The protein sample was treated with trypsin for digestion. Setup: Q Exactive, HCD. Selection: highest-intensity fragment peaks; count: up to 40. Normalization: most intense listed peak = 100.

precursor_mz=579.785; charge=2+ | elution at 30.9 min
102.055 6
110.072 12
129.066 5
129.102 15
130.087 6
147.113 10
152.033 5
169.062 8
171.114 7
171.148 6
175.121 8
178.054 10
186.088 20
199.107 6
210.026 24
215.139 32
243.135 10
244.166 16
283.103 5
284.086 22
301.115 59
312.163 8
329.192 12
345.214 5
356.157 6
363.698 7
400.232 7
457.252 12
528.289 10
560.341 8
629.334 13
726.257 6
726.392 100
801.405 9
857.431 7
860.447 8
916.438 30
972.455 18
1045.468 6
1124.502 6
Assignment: LEDGANDVTPK [almost certain]
Chemical formula: C48H79N13O20; Matched intensity: 41%; Backbone bonds with an ion: 5 of 10; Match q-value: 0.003; Precursor neutral mass: 1157.555 Da
Peak assignments: immonium E 102.055; GA internal 129.066; y1-H2O 129.102; y1-NH3 130.087; y1 147.113; TP-CO internal 171.114; AN internal 186.088; TP internal 199.107; a2 215.139; b2 243.135; y2 244.166; AND internal 301.115; y3 345.214; y8 801.405; y9 916.438